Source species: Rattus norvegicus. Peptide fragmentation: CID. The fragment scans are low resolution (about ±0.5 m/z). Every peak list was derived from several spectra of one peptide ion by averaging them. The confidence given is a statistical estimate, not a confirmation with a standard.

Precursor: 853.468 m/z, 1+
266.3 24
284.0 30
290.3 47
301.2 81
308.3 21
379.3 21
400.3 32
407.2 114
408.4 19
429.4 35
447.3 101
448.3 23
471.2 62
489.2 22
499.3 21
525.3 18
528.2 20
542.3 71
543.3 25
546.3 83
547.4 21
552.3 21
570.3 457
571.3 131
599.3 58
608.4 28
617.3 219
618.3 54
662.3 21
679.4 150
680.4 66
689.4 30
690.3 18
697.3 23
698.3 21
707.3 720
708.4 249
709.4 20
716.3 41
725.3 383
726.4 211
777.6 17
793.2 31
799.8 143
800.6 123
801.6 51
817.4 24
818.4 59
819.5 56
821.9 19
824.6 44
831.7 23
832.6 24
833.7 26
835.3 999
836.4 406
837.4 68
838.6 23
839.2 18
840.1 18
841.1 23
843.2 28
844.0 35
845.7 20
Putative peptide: HVAVYHK
Confidence: confident, 99%
Alternatives: none
Calculated mass: 852.4606 Da; Cleavages seen: 5 of 6; Order taken from the database: H1-V2
Peak identities: 407.2 = b4, 408.4 = b4 13C, 447.3 = y3, 448.3 = y3 13C, 546.3 = y4, 547.4 = y4 13C, 570.3 = b5, 571.3 = b5 13C, 617.3 = y5, 618.3 = y5 13C, 679.4 = a6, 707.3 = b6, 708.4 = b6 13C, 835.3 = precursor-H2O